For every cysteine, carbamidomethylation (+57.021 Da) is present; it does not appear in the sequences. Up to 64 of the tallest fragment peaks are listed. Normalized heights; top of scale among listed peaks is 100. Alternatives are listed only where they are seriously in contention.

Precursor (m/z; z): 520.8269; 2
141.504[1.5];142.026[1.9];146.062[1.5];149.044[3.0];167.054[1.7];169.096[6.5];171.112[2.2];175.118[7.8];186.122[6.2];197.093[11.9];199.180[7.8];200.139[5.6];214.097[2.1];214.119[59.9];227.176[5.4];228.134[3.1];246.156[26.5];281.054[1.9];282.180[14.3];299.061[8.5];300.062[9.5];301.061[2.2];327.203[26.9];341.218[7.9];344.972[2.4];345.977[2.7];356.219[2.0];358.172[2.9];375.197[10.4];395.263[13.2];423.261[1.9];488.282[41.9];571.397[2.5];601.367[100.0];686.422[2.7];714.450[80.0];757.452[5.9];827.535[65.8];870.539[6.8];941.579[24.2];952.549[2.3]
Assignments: y1 = 175.118, a2 = 186.122, b2-17 = 197.093, internal-LL-28 = 199.180, internal-NL-28 = 200.139, b2 = 214.119, internal-LL = 227.176, internal-NL = 228.134, y2 = 246.156, b3 = 327.203, internal-NLL = 341.218, internal-LIE = 356.219, y3-17 = 358.172, y3 = 375.197, b4-17 = 423.261, y4 = 488.282, y5 = 601.367, y6 = 714.450, y7 = 827.535, y8 = 941.579
Possible peptides:
#1 VNLLLIEAR (50%)
#2 VNLLLLEAR (50%)
Mass alone cannot separate the I and L versions.

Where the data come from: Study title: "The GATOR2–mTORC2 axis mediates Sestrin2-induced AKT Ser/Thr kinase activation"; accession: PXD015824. Origin (species): Homo sapiens. Sample conditions: strain: HepG2; material: cell lysate; extract: anti-Flag pull-down; time: 24 h after adenovirus. enzyme=trypsin. Which instrument and fragmentation? Orbitrap Fusion and HCD.